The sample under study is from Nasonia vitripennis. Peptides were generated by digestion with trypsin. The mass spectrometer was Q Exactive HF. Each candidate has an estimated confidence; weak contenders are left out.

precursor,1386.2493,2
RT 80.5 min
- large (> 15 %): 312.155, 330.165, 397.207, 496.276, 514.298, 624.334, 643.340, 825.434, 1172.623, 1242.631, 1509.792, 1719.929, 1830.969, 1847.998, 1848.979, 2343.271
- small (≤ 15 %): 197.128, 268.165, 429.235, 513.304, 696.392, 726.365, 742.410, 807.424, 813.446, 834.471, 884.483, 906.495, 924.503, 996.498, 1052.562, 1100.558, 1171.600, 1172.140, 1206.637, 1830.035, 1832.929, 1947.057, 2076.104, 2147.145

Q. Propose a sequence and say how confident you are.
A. ETVVPVAEVQPIPAVAASEAAVEPAQAK
Estimated confidence: very strong
Next best: n/a

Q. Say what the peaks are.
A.
mz,ion
197.128,int. VP
268.165,int. PVA
312.155,b(3)-H2O
330.165,b(3)
397.207,int. PVAE
429.235,b(4)
496.276,int. PVAEV
514.298,y(5)
624.334,int. PVAEVQ
643.340,y(6)
696.392,b(7)
742.410,y(7)
807.424,b(8)-H2O
813.446,y(8)
825.434,b(8)
884.483,y(9)
906.495,b(9)-H2O
924.503,b(9)
996.498,y(10)-NH3
1052.562,b(10)
1100.558,y(11)
1171.600,y(12)
1172.140,y(24)^2+
1242.631,y(13)
1509.792,y(16)
1719.929,y(18)
1830.969,y(19)-NH3
1847.998,y(19)
1947.057,y(20)
2076.104,y(21)
2147.145,y(22)
2343.271,y(24)

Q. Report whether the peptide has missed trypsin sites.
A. No missed cleavages.